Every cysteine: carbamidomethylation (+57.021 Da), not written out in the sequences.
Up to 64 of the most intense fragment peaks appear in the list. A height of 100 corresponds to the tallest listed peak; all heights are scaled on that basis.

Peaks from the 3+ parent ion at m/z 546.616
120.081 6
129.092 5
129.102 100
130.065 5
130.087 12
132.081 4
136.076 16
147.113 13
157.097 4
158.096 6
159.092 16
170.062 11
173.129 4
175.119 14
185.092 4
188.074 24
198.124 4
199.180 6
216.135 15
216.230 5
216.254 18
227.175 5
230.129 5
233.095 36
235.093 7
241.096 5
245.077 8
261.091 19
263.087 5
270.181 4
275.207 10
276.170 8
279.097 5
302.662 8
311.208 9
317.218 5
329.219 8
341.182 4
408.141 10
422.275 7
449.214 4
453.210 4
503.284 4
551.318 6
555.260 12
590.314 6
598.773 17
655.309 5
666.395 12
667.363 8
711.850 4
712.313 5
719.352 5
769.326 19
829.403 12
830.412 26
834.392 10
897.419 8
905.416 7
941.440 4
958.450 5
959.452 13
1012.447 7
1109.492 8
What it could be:
  SKLLSPDKGCVYDR, confident
PTMs: only the fixed ones; Chemical formula: C70H116N20O23S; Calculated mass: 1636.8243 Da; Cleavages seen: 10 of 13; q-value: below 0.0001; Stretches of unproven order: S1-K2, C10-V11, Y12-D13
Ions assigned:
mz,ion
136.076,immonium Y
175.119,y1
198.124,b2-H2O
216.135,b2
311.208,b3-H2O
329.219,b3
341.182,int PDK
449.214,y7++
453.210,y3
555.260,y9++
598.773,y10++
655.309,y11++
711.850,y12++
712.313,y5
769.326,y6
897.419,y7
1012.447,y8
1109.492,y9

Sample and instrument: Sample from Echinococcus multilocularis. Sample details: material: metacestode vesicle tissue; method: nanoLC C18, Q Exactive, data-dependent label-free. Digestion: trypsin. Ion dissociation was performed by HCD.